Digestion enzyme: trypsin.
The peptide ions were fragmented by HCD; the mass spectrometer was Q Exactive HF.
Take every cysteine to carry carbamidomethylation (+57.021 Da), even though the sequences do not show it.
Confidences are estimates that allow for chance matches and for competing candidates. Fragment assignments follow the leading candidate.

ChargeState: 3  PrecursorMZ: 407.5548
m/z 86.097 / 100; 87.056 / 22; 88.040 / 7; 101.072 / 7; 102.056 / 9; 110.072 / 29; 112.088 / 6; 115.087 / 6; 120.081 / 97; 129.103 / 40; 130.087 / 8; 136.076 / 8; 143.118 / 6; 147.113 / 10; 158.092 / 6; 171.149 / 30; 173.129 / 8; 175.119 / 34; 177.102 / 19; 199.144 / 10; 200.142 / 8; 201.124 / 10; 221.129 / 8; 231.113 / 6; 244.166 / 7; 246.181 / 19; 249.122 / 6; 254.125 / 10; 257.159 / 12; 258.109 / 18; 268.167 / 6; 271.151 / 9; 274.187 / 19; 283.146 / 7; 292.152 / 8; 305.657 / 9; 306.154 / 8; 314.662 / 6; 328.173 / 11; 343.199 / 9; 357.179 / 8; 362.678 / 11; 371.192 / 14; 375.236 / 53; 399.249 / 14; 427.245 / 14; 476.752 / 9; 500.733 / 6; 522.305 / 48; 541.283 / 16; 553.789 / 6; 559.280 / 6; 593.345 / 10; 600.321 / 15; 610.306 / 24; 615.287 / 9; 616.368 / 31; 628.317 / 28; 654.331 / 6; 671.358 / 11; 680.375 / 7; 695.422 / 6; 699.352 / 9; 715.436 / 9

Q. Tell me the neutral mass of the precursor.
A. It is 1219.643 Da, since (m/z − 1.00728) × 3 gives that value.

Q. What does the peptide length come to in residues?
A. Residues: 11.

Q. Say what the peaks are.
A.
Imm-F 120.081
y3 375.236
y4 522.305
y1 175.119
b6 628.317
b6-H2O 610.306
a1 87.056
y2 274.187
b5 541.283
a6 600.321
b4 427.245
a4 399.249
y2-NH3 257.159
a7 671.358
b3 328.173
y5 593.345
int TV 201.124
b2-NH3 254.125
b6-H2O^2+ 305.657
b2 271.151
b7 699.352
int TV-CO 173.129
int FT-CO 221.129
y6 680.375
int FT 249.122
int FT-H2O 231.113
Imm-R-NH3 112.088
b6^2+ 314.662
y1-NH3 158.092

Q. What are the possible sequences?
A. NRGVNSAFTVR
Chance of being right: 0.99

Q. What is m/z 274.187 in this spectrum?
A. m/z 274.187 is labelled y2, which refers to the last 2 residues (VR), charge 1+.

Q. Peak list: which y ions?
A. y1, y2, y3, y4, y5 and y6.

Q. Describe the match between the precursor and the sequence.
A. The calculated m/z comes out at 407.5547, for an error of +0.3 ppm.

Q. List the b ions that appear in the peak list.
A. b2, b3, b4, b5, b6 and b7.